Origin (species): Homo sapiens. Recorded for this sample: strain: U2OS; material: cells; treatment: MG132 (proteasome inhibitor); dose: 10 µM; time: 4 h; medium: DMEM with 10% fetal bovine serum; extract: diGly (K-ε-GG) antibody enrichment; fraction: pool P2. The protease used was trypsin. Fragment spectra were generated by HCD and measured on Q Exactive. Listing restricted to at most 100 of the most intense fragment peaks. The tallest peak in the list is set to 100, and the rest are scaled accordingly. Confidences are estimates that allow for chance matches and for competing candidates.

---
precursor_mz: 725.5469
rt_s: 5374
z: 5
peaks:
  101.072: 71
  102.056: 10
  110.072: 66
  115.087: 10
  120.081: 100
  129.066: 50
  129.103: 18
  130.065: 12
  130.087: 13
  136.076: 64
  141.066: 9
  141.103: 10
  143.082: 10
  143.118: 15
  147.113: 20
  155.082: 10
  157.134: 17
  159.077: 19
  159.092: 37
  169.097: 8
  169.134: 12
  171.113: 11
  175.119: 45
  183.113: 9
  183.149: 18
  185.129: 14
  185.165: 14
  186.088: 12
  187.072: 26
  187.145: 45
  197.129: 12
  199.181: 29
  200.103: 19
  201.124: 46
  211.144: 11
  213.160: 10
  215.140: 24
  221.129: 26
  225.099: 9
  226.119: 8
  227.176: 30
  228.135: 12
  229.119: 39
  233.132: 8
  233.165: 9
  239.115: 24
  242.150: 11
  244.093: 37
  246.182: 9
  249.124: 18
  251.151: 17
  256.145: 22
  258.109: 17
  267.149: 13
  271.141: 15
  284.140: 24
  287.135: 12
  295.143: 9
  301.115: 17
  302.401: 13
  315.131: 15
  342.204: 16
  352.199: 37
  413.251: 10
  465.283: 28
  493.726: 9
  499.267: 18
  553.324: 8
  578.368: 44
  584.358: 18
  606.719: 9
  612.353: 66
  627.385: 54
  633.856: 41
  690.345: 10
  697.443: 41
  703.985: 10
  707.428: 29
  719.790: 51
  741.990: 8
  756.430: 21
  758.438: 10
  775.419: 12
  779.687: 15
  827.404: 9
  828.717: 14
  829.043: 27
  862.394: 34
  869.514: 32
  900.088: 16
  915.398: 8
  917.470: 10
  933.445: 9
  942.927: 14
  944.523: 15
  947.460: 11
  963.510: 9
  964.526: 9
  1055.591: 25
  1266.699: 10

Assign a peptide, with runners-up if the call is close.
GADAAQAK(gg)VLTFLDSHC(cam)EC(cam)NEHWLEPLLER 99%

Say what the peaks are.
| m/z | ion |
|---|---|
| 101.072 | a2 |
| 102.056 | imm E |
| 110.072 | imm H |
| 120.081 | imm F |
| 129.066 | b2 |
| 159.092 | imm W |
| 175.119 | y1 |
| 244.093 | b3 |
| 258.109 | internal ADA |
| 271.141 | internal AAQ |
| 287.135 | y2-NH3 |
| 315.131 | b4 |
| 413.251 | internal AK(gg)V |
| 627.385 | y5 |
| 741.990 | y17(3+) |
| 756.430 | y6 |
| 779.687 | y18(3+) |
| 827.404 | b8 |
| 828.717 | y19(3+) |
| 862.394 | y20(3+) |
| 869.514 | y7 |
| 900.088 | y21(3+) |
| 942.927 | y14(2+) |
| 1055.591 | y8 |

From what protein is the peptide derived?
Polypeptide N-acetylgalactosaminyltransferase 2 (GALNT2, Q10471), residues 211 to 240.